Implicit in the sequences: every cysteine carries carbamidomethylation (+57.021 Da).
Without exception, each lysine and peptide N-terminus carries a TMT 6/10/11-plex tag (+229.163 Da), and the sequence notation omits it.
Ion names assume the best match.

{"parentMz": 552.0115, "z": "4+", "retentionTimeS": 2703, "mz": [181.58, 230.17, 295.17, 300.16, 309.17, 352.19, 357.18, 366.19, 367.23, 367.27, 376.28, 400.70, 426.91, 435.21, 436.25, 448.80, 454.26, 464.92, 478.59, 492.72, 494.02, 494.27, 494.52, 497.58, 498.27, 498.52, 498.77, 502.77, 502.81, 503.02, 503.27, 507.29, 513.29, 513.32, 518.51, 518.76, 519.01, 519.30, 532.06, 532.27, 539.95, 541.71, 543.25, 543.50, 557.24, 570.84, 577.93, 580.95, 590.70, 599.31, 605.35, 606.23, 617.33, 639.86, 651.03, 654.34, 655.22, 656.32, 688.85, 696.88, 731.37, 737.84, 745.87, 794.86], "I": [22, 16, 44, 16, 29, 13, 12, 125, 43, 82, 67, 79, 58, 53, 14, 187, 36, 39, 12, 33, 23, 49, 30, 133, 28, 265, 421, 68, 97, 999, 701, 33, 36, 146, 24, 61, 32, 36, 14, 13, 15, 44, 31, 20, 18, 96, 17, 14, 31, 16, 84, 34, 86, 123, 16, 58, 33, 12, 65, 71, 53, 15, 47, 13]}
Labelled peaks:
376.28	y1
367.27	y2++
448.80	y3++
513.32	y4++
570.84	y5++
654.34	y6++
737.84	y7++
794.86	y8++
367.23	b1
454.26	b2
617.33	b3
309.17	b3++
731.37	b4
366.19	b4++
590.70	b7++
655.22	b8++
605.35	y6-H3PO4++
688.85	y7-H3PO4++
745.87	y8-H3PO4++
436.25	b2-H2O
599.31	b3-H2O
300.16	b3-H2O++
357.18	b4-H2O++
400.70	b5-H3PO4++
541.71	b7-H3PO4++
606.23	b8-H3PO4++
230.17	cleaved tag
Candidates, best first:
  HSYNS(+79.97)S(+79.97)DEYKK | near certain, 99%
Modifications: phosphorylation on S5 and phosphorylation on S6
Molecular formula: C82[13C]12H146N19[15N]3O34P2
Monoisotopic mass: 2204.0161 Da
Share of listed intensity explained: 29%
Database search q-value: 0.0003
Protein: Cyclin-dependent kinase 2 homolog (PF3D7_0417800, Q8I1Q9)
Protein's organism: Plasmodium falciparum
Precursor neutral mass: 2204.017 Da
Residues whose order the peaks leave open: none

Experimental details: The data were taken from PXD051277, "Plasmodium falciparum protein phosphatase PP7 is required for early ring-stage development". The sample analysed here came from Plasmodium falciparum 3D7. Experimental condition: strain: 3D7 DiCre PP7-HA:loxP; material: schizonts (saponin-lysed parasite pellet); medium: RPMI 1640 with Albumax II in human erythrocytes; extract: SMOAC phosphopeptide enrichment, basic reversed-phase fractionation; tmt channels: vehicle (DMSO) vs rapamycin-induced PP7 disruption, 5 each; fraction: fraction 4. Cleavage enzyme: trypsin. Instrument: Orbitrap Eclipse (fragmentation by CID).